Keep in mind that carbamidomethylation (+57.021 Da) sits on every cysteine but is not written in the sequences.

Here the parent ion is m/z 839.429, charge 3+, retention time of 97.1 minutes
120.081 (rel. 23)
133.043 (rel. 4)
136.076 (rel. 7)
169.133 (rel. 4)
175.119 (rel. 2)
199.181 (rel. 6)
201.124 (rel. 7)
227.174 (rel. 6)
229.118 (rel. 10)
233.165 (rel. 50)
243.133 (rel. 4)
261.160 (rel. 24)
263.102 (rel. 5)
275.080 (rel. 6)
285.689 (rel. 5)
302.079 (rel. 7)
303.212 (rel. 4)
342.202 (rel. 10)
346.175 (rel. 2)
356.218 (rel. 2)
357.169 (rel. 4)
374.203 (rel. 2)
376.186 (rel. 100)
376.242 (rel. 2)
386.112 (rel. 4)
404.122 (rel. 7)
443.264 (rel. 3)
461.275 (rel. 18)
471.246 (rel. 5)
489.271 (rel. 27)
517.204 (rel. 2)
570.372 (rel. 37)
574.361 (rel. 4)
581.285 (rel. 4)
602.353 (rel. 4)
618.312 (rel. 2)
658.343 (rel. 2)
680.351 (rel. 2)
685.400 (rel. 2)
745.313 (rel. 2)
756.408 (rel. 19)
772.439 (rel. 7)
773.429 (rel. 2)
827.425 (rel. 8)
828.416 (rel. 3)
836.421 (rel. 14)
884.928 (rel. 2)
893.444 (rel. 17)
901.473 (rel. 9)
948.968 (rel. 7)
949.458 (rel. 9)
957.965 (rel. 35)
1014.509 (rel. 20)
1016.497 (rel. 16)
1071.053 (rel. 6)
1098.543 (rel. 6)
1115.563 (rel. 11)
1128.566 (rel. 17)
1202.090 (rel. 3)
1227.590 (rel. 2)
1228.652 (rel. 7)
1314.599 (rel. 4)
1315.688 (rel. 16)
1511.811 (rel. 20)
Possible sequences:
#1 IFDLIENCPVSLVDESDGPIRK (99%)
Elemental formula: C110H178N28O37S | Neutral mass: 2515.265 Da
Identified fragments: immonium F at 120.081 | immonium C(cam) at 133.043 | internal LI-CO at 199.181 | internal SL at 201.124 | internal LI at 227.174 | internal DL at 229.118 | a2 at 233.165 | internal IE at 243.133 | b2 at 261.160 | internal FD at 263.102 | internal NC at 275.080 | y5^2 at 285.689 | y2 at 303.212 | internal DLI at 342.202 | internal LIE at 356.218 | b3 at 376.186 | internal ENC-H2O at 386.112 | internal ENC at 404.122 | a4 at 461.275 | internal DLIE at 471.246 | b4 at 489.271 | internal IENC at 517.204 | y5 at 570.372 | a5 at 574.361 | b5 at 602.353 | y12^2 at 658.343 | y6 at 685.400 | y14^2 at 756.408 | y7 at 772.439 | b7-H2O at 827.425 | b7-NH3 at 828.416 | y15^2 at 836.421 | y16-NH3^2 at 884.928 | y16^2 at 893.444 | y8 at 901.473 | y17-H2O^2 at 948.968 | y17-NH3^2 at 949.458 | y17^2 at 957.965 | y18^2 at 1014.509 | y9 at 1016.497 | y19^2 at 1071.053 | y10-NH3 at 1098.543 | y10 at 1115.563 | y20^2 at 1128.566 | y21^2 at 1202.090 | y11 at 1228.652 | y12 at 1315.688 | y14 at 1511.811

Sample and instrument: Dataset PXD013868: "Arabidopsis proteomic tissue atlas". Source organism: Arabidopsis thaliana. The sample: strain: Columbia-0; genotype: wild type. The enzyme used for digestion was trypsin. Instrument: Q Exactive HF; fragmentation: HCD.